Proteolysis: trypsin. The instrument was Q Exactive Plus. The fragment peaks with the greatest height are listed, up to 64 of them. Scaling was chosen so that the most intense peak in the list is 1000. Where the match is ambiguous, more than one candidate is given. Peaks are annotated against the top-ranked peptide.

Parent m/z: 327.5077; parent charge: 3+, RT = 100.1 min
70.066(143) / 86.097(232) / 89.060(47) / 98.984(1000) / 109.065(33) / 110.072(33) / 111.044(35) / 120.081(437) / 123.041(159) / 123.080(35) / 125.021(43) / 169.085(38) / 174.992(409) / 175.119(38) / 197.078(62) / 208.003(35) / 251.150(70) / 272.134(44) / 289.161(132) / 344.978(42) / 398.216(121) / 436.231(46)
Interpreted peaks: 175.119 y1 +R | 289.161 y2 +N | 436.231 y3 +F | 251.150 b2 +IH | 398.216 b3 +F | 272.134 y2-NH3 | 86.097 immonium L/I | 110.072 immonium H | 120.081 immonium F
Interpretation: IHFFFNR
ID confidence: good
Could also be: TTRWFNR - speculative
Mods: none; Formula: C49H65N13O9; Precursor mass error: -1.6 ppm; Cleavages seen: 5 of 6; Protein's organism: Plasmodium berghei; Neutral mass: 979.501 Da